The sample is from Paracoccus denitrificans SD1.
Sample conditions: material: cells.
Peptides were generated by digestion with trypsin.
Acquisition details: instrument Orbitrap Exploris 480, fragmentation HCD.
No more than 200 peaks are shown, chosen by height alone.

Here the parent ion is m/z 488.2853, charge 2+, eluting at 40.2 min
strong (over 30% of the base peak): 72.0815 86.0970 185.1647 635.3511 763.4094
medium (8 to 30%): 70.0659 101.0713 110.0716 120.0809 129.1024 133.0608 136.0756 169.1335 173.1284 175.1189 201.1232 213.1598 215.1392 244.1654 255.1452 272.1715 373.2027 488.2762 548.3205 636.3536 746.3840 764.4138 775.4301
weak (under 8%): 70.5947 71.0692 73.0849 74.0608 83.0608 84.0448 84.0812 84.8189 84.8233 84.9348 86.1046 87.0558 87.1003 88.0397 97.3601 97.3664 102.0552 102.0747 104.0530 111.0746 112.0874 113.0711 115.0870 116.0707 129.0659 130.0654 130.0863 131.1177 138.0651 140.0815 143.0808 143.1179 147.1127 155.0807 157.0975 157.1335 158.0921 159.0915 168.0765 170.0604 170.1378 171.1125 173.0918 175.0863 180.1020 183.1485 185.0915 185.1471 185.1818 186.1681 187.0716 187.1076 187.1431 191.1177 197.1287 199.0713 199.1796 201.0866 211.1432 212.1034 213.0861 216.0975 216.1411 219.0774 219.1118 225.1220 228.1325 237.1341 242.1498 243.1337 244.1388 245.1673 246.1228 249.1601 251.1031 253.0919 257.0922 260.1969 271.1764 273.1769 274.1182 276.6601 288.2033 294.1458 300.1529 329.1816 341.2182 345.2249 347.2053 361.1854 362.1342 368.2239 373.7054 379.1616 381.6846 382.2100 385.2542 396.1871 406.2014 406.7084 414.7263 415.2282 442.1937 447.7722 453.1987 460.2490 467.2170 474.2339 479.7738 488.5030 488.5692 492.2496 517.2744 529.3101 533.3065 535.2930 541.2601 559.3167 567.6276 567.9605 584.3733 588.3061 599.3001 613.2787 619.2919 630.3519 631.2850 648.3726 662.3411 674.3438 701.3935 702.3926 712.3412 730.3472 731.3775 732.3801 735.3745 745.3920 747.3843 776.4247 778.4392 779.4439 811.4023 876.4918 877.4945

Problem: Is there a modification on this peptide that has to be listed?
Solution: Nope.

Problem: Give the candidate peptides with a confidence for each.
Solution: VIQSYLPR
Estimated probability: 99%

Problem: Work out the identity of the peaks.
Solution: 70.0659 is Imm-P | 71.0692 is Imm-P M+1 | 72.0815 is Imm-V | 73.0849 is Imm-V M+1 | 84.0448 is Imm-Q-NH3 | 86.0970 is Imm-L/I | 87.1003 is Imm-L/I M+1 | 101.0713 is Imm-Q | 102.0747 is Imm-Q M+1 | 112.0874 is Imm-R-NH3 | 136.0756 is Imm-Y | 158.0921 is y1-NH3+ | 175.1189 is y1+ | 183.1485 is internal LP-CO | 185.1647 is a2+ | 186.1681 is a2+ M+1 | 211.1432 is internal LP | 213.1598 is b2+ | 216.0975 is internal QS | 242.1498 is internal IQ | 251.1031 is internal SY | 255.1452 is y2-NH3+ | 272.1715 is y2+ | 273.1769 is y2+ M+1 | 329.1816 is internal IQS | 341.2182 is b3+ | 373.2027 is y6-H2O++ | 373.7054 is y6-H2O++ M+1 | 379.1616 is internal QSY | 382.2100 is y6++ | 385.2542 is y3+ | 479.7738 is precursor-NH3++ | 548.3205 is y4+ | 635.3511 is y5+ | 636.3536 is y5+ M+1 | 745.3920 is y6-H2O+ | 746.3840 is y6-NH3+ | 747.3843 is y6-NH3+ M+1 | 763.4094 is y6+ | 764.4138 is y6+ M+1 | 876.4918 is y7+ | 877.4945 is y7+ M+1

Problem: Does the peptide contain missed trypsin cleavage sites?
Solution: Missed cleavages: none.